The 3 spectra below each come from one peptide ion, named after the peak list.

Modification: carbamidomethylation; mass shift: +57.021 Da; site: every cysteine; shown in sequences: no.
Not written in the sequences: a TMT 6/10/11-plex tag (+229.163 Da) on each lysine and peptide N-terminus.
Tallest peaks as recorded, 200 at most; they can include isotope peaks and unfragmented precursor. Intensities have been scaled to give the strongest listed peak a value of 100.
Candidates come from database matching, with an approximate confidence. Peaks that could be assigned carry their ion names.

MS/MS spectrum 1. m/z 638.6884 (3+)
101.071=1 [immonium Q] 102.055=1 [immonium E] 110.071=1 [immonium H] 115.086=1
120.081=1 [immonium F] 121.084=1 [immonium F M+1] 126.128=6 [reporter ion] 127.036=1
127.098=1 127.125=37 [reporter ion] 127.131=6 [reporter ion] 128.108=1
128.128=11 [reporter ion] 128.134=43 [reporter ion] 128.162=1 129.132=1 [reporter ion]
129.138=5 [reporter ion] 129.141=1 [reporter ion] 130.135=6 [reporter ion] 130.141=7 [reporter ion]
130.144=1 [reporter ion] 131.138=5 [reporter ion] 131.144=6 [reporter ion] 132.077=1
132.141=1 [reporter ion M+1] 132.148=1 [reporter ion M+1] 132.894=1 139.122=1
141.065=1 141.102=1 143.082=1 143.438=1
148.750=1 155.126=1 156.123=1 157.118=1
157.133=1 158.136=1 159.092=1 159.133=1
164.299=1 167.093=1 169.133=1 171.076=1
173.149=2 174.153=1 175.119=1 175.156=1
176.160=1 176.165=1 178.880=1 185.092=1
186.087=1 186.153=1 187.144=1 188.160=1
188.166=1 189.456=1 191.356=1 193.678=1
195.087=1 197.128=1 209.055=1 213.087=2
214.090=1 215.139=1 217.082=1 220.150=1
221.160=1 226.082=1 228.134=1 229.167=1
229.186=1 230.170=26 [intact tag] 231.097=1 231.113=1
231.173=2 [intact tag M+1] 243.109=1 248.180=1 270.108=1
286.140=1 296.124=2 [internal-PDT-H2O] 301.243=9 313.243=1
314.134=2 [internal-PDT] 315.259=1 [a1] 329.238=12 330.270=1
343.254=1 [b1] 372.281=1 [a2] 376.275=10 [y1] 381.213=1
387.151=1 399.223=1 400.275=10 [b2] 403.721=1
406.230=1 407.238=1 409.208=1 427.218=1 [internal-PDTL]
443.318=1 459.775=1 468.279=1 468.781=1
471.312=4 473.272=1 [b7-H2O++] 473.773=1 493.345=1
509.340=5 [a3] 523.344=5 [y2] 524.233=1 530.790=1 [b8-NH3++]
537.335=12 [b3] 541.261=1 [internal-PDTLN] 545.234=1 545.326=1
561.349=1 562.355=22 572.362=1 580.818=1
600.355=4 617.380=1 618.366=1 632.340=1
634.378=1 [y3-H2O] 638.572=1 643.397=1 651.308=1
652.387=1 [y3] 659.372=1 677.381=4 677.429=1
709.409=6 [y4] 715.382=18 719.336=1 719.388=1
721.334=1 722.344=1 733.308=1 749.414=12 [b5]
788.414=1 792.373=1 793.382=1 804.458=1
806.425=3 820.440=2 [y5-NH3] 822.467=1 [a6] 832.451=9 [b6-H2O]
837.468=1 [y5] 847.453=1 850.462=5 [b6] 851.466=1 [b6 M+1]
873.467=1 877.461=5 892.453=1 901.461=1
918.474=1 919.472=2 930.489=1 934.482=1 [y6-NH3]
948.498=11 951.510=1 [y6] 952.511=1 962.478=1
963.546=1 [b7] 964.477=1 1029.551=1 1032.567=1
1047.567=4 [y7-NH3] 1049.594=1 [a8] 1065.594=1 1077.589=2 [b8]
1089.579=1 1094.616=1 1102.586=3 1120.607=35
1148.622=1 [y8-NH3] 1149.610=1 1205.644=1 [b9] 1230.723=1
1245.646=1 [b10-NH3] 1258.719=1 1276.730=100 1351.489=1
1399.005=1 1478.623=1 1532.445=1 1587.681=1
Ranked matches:
1) LGHPDTLNQGEFK [0.99]

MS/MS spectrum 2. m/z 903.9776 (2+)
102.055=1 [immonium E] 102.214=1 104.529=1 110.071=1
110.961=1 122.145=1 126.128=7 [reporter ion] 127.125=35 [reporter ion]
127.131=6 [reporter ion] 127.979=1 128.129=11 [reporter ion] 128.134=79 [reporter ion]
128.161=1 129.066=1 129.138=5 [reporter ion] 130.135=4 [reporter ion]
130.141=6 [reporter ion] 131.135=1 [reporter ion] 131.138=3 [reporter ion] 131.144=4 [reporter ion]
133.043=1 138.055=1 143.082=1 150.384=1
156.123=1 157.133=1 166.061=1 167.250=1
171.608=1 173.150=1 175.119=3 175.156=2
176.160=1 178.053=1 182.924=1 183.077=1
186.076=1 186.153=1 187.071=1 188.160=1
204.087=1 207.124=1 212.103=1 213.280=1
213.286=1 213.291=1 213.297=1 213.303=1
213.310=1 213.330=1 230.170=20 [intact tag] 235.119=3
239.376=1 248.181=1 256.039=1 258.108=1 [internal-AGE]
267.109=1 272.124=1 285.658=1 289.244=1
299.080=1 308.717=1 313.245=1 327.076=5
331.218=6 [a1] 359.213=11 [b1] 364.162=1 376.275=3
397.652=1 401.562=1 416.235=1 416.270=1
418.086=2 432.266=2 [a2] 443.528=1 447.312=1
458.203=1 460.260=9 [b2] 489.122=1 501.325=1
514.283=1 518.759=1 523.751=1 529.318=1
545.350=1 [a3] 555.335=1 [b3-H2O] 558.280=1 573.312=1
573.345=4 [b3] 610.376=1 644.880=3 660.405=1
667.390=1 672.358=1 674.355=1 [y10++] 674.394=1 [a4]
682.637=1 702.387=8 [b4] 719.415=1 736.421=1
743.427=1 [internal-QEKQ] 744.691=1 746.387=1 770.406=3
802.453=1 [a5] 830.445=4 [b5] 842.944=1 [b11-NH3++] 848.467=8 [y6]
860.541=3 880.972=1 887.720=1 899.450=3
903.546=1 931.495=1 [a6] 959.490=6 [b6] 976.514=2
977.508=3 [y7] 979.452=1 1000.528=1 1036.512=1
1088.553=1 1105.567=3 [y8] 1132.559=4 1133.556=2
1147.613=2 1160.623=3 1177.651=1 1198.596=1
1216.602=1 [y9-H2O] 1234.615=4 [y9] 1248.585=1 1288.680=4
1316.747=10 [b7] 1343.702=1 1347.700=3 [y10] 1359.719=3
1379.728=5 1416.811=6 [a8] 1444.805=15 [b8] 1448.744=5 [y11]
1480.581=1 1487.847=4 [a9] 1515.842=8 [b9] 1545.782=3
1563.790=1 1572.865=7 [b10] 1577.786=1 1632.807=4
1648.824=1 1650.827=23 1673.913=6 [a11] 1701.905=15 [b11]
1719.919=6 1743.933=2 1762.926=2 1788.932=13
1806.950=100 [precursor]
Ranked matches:
1) ETIEQEKQAGES [0.99]

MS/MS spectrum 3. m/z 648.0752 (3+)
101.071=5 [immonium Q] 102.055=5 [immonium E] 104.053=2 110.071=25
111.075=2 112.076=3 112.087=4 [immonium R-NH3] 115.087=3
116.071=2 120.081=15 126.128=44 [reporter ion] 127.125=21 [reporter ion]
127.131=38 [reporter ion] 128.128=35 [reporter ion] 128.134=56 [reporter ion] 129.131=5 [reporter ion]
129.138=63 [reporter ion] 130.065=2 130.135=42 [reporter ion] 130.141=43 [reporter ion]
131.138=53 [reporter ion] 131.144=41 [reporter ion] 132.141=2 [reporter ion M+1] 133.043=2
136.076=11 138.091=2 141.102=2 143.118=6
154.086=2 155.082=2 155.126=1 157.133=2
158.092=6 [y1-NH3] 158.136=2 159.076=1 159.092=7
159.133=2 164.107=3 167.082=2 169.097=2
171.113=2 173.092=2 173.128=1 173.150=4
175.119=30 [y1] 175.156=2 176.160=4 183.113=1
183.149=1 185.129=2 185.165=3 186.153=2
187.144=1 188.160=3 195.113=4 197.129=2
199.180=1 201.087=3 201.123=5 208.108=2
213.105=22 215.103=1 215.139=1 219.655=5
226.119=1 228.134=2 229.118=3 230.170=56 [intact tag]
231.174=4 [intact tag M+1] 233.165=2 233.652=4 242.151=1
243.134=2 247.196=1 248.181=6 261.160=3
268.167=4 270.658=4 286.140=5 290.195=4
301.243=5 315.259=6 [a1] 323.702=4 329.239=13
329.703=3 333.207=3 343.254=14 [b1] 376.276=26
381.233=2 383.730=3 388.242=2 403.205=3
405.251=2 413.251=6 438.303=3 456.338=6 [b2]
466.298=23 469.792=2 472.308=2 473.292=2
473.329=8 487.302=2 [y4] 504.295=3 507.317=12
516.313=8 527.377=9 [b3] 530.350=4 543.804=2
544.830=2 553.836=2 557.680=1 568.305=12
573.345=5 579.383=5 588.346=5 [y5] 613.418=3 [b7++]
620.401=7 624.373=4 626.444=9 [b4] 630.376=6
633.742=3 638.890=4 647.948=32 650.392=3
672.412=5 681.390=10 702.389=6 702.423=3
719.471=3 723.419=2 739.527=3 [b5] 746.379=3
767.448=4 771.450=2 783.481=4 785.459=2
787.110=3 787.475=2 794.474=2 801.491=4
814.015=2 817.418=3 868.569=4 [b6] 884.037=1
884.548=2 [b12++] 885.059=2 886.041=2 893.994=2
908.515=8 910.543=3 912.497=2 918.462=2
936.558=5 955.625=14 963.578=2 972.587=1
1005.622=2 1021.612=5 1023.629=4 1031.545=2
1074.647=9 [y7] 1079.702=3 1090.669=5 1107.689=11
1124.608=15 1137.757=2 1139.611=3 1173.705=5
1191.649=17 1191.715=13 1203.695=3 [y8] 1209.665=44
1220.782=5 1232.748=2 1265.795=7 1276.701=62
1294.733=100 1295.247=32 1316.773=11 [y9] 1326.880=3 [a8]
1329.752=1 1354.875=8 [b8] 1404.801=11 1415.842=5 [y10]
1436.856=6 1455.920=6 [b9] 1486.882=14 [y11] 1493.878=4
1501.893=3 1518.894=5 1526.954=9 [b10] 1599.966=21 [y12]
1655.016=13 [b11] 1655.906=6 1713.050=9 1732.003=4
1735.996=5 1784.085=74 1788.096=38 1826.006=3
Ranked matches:
1) LIAVLEKETAQLR [0.99]

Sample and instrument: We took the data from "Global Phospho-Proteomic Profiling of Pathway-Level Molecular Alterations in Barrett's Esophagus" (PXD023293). Sample from Homo sapiens. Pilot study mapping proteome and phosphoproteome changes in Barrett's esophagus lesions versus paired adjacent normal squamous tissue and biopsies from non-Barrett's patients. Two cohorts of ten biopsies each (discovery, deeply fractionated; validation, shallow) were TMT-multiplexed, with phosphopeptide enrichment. The peptides come from proteins digested with trypsin. The experiment used Q Exactive HF-X as its mass spectrometer. Fragments with a clear isotope pattern were recalculated as singly charged ions.